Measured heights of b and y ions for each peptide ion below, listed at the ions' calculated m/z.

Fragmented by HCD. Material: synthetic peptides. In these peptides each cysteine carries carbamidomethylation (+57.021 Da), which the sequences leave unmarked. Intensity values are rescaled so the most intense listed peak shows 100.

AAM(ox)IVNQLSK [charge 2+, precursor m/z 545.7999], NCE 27
143.081 / 14 [b(2)]
147.113 / 10 [y(1)]
234.145 / 22 [y(2)]
290.117 / 68 [b(3)]
347.229 / 8 [y(3)]
403.201 / 21 [b(4)]
474.763 / 69 [y(8)(2+)]
502.269 / 7 [b(5)]
510.281 / 17 [y(9)(2+)]
589.330 / 49 [y(5)]
616.312 / 1 [b(6)]
688.399 / 100 [y(6)]
744.371 / 3 [b(7)]
801.483 / 92 [y(7)]
857.455 / 4 [b(8)]
944.487 / 2 [b(9)]
948.518 / 21 [y(8)]

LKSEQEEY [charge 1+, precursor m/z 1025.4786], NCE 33
182.081 / 38 [y(1)]
242.186 / 57 [b(2)]
311.124 / 17 [y(2)]
329.218 / 32 [b(3)]
458.261 / 33 [b(4)]
568.225 / 18 [y(4)]
586.320 / 66 [b(5)]
715.362 / 81 [b(6)]
844.405 / 100 [b(7)]
912.395 / 61 [y(7)]

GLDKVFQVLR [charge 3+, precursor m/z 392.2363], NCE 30
171.113 / 18 [b(2)]
175.119 / 28 [y(1)]
288.203 / 46 [y(2)]
387.271 / 67 [y(3)]
445.285 / 11 [y(7)(2+)]
502.798 / 21 [y(8)(2+)]
513.303 / 17 [b(5)]
515.330 / 36 [y(4)]
662.398 / 100 [y(5)]
761.467 / 75 [y(6)]

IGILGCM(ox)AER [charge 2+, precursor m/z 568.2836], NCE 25
171.113 / 9 [b(2)]
175.119 / 4 [y(1)]
284.197 / 50 [b(3)]
304.162 / 2 [y(2)]
370.147 / 1 [y(6)(2+)]
375.199 / 2 [y(3)]
397.281 / 10 [b(4)]
426.689 / 26 [y(7)(2+)]
454.302 / 2 [b(5)]
483.231 / 18 [y(8)(2+)]
511.742 / 7 [y(9)(2+)]
522.234 / 4 [y(4)]
682.265 / 13 [y(5)]
739.286 / 100 [y(6)]
852.370 / 62 [y(7)]
961.448 / 2 [b(9)]
965.454 / 6 [y(8)]
1022.476 / 21 [y(9)]

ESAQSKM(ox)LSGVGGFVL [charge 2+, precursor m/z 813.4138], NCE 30
132.102 / 7 [y(1)]
217.082 / 12 [b(2)]
231.170 / 100 [y(2)]
288.119 / 7 [b(3)]
378.239 / 5 [y(3)]
416.178 / 21 [b(4)]
489.732 / 4 [b(9)(2+)]
492.282 / 6 [y(5)]
503.210 / 10 [b(5)]
518.242 / 16 [b(10)(2+)]
567.777 / 16 [b(11)(2+)]
591.350 / 4 [y(6)]
596.287 / 19 [b(12)(2+)]
624.798 / 48 [b(13)(2+)]
631.305 / 10 [b(6)]
648.372 / 4 [y(7)]
698.332 / 11 [b(14)(2+)]
735.404 / 4 [y(8)]
747.867 / 3 [b(15)(2+)]
778.340 / 9 [b(7)]
891.424 / 18 [b(8)]
978.456 / 12 [b(9)]
1035.478 / 15 [b(10)]
1123.618 / 3 [y(11)]
1134.546 / 18 [b(11)]
1191.567 / 4 [b(12)]
1210.650 / 6 [y(12)]
1248.589 / 27 [b(13)]
1395.657 / 11 [b(14)]

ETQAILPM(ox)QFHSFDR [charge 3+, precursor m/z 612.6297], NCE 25
175.119 / 2 [y(1)]
231.098 / 2 [b(2)]
359.156 / 4 [b(3)]
430.193 / 6 [b(4)]
524.246 / 2 [y(4)]
542.237 / 4 [y(8)(2+)]
543.277 / 3 [b(5)]
590.764 / 100 [y(9)(2+)]
647.306 / 71 [y(10)(2+)]
661.305 / 3 [y(5)]
703.848 / 26 [y(11)(2+)]
739.366 / 25 [y(12)(2+)]
803.396 / 6 [y(13)(2+)]
808.374 / 2 [y(6)]
936.432 / 3 [y(7)]
1180.520 / 7 [y(9)]

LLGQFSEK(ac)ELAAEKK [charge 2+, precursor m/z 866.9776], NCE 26
147.113 / 6 [y(1)]
227.175 / 22 [b(2)]
275.208 / 14 [y(2)]
284.197 / 2 [b(3)]
404.250 / 8 [y(3)]
412.255 / 14 [b(4)]
475.287 / 18 [y(4)]
546.325 / 17 [y(5)]
559.324 / 7 [b(5)]
587.819 / 2 [y(10)(2+)]
659.409 / 11 [y(6)]
661.354 / 13 [y(11)(2+)]
725.383 / 10 [y(12)(2+)]
753.894 / 100 [y(13)(2+)]
775.398 / 2 [b(7)]
788.451 / 10 [y(7)]
810.436 / 29 [y(14)(2+)]
945.504 / 2 [b(8)]
958.557 / 18 [y(8)]
1074.547 / 7 [b(9)]
1087.599 / 14 [y(9)]
1174.631 / 52 [y(10)]
1187.631 / 5 [b(10)]
1258.668 / 3 [b(11)]
1321.700 / 47 [y(11)]
1329.705 / 2 [b(12)]
1458.747 / 5 [b(13)]
1506.780 / 22 [y(13)]

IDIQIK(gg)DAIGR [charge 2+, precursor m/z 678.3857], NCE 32
175.119 / 11 [y(1)]
229.118 / 35 [b(2)]
232.140 / 34 [y(2)]
342.202 / 18 [b(3)]
345.224 / 11 [y(3)]
387.217 / 3 [y(6)(2+)]
416.262 / 28 [y(4)]
443.759 / 11 [y(7)(2+)]
470.261 / 25 [b(4)]
470.759 / 6 [b(7)(2+)]
507.788 / 11 [y(8)(2+)]
531.289 / 45 [y(5)]
564.330 / 13 [y(9)(2+)]
583.345 / 5 [b(5)]
621.844 / 14 [y(10)(2+)]
773.426 / 100 [y(6)]
825.483 / 5 [b(6)]
886.510 / 99 [y(7)]
1014.569 / 60 [y(8)]
1127.653 / 14 [y(9)]
1242.680 / 11 [y(10)]

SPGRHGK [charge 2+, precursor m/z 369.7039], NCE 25
147.113 / 16 [y(1)]
185.092 / 9 [b(2)]
204.134 / 11 [y(2)]
277.662 / 6 [y(5)(2+)]
296.651 / 9 [b(6)(2+)]
326.188 / 100 [y(6)(2+)]
341.193 / 7 [y(3)]
398.215 / 8 [b(4)]
497.294 / 1 [y(4)]
535.274 / 7 [b(5)]
554.316 / 37 [y(5)]
592.295 / 11 [b(6)]
651.369 / 8 [y(6)]

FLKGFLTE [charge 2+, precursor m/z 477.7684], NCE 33
148.060 / 100 [y(1)]
249.108 / 70 [y(2)]
261.160 / 12 [b(2)]
389.255 / 2 [b(3)]
404.242 / 3 [b(7)(2+)]
446.276 / 42 [b(4)]
593.345 / 28 [b(5)]
694.377 / 41 [y(6)]
706.429 / 31 [b(6)]
807.461 / 13 [y(7)]